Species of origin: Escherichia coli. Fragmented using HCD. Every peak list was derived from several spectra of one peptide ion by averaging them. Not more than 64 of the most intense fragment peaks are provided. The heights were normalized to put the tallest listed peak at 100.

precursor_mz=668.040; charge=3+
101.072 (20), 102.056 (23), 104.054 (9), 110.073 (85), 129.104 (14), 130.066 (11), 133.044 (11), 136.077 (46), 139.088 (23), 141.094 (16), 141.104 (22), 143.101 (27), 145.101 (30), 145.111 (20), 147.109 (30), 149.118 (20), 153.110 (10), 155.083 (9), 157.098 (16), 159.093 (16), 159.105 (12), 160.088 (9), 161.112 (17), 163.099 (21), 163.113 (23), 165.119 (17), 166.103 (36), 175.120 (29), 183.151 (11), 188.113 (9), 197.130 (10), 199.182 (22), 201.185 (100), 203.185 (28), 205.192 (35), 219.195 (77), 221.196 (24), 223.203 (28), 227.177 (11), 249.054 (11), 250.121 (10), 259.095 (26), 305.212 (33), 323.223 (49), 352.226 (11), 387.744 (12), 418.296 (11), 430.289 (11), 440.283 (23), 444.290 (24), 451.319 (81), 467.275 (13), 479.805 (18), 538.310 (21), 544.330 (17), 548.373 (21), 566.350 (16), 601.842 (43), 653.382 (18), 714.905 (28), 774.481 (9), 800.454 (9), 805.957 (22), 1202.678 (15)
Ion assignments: 102.056 is immonium E, 305.212 is whole tag, 352.226 is b3 2+, 387.744 is b4 2+, 444.290 is b5 2+, 451.319 is y1, 479.805 is b6 2+, 544.330 is b7 2+, 566.350 is y2, 601.842 is b8 2+, 653.382 is y3, 774.481 is b4, 800.454 is y4, 1202.678 is b8
Proposed peptides:
1) (+304.21)-RIEALAEDFSDK(+304.21): 0.99
Formula: C74[13C]14H144N22[15N]2O28
Monoisotopic mass: 2001.0992 Da
Matched intensity: 22%
Stretches of unproven order: R1-E3